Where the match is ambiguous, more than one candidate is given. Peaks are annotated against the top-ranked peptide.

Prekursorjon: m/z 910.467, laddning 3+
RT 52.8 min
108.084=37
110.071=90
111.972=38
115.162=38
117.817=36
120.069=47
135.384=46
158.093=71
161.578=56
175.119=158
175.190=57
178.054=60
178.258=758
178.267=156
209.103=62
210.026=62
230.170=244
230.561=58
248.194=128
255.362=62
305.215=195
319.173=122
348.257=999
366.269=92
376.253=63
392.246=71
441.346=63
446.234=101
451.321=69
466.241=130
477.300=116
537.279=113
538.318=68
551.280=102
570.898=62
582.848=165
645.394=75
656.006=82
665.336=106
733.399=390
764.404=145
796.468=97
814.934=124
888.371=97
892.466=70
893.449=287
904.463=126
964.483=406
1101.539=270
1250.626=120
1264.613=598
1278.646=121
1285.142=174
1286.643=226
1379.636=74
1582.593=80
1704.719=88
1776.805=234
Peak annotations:
- imm(H), 110.071
- y1-NH3+, 158.093
- y1+, 175.119
- HA internal, 209.103
- tag ion, 305.215
- y3+, 319.173
- b1+, 392.246
- y4+, 466.241
- b3++, 477.300
- y5+, 537.279
- y10++, 551.280
- b5++, 582.848
- y6+, 665.336
- b7++, 733.399
- y7+, 764.404
- b8++, 814.934
- y8+, 893.449
- prec-H2O+++, 904.463
- y9+, 964.483
- y10+, 1101.539
- y11+, 1264.613
- y12+, 1379.636
- y15+, 1776.805
Match: [TMTpro]-SEK[TMTpro]PNWDYHAEVQAFGSR (0.99)
PTMs: a TMTpro tag on the N-terminus and a TMTpro tag on K3 | Formula: C110[13C]14H183N29[15N]4O36 | Calculated mass: 2728.3855 Da | Explained intensity: 47% | Backbone bonds with an ion: 14 of 17

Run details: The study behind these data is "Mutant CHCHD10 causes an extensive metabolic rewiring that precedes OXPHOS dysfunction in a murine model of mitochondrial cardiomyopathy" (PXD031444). The specimen is from Mus musculus. Conditions of this sample: material: heart. Proteolysis: trypsin. Data were collected with HCD fragmentation on Orbitrap Fusion Lumos.